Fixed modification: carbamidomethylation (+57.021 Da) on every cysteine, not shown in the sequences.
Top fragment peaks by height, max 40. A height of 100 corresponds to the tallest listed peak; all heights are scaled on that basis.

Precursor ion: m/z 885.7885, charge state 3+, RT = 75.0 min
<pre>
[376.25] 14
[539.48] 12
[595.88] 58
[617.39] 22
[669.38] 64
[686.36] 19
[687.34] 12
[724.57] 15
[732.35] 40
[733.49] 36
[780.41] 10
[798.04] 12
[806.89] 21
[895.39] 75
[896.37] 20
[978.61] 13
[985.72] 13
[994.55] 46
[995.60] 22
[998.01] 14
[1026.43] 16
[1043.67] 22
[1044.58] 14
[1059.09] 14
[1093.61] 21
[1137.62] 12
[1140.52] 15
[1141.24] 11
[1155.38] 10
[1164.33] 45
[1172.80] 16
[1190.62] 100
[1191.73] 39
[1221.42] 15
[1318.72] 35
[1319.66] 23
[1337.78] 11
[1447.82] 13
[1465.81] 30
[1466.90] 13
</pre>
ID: TLNPLFDELFQFPVVYDQLSNR (99%)
Chemical formula: C124H183N29O36
Theoretical neutral mass: 2654.3381 Da
Mass error: +2.1 ppm
Share of listed intensity explained: 80%
Bonds covered: 12 of 21
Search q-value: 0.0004
Fragment ions:
mz,ion
1190.62,y10 or b10
895.39,y7
669.38,y11 2+
595.88,y10 2+ or b10 2+
994.55,y8
1164.33,y19 2+
732.35,y6
1318.72,b11
1465.81,y12 or b12
1319.66,b11 13C
617.39,y5
995.60,y8 13C
1043.67,b9
806.89,y13 2+
1093.61,y9
896.37,y7 13C
686.36,b6
1140.52,b19 2+
1221.42,y20 2+
724.57,b12-H2O 2+ or y12-H2O 2+
1059.09,y17 2+
376.25,y3
1044.58,b9 13C
1447.82,b12-H2O or y12-H2O
985.72,y16 2+
539.48,b5
798.04,y13-H2O 2+
1337.78,y11

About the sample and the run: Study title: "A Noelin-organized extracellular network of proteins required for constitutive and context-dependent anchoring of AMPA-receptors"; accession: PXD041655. Species in the dataset: Mus musculus and Rattus norvegicus. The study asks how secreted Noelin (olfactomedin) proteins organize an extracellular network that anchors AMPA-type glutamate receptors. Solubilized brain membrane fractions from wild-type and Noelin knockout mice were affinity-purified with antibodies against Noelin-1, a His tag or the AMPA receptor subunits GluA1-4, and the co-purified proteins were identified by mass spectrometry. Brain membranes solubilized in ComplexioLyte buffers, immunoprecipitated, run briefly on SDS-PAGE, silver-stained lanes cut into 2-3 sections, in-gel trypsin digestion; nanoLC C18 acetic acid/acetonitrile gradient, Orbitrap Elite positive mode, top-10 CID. Conditions of this sample: method: Orbitrap Elite, nanoLC-MS/MS, CID top-10, positive; genotype: Noelin-1 knockout; treatment: affinity purification with anti-Noelin-1 antibody (commercial). Proteins were digested with trypsin. Fragmentation was carried out by CID. Fragments were measured at unit resolution, so match them within 0.5 m/z.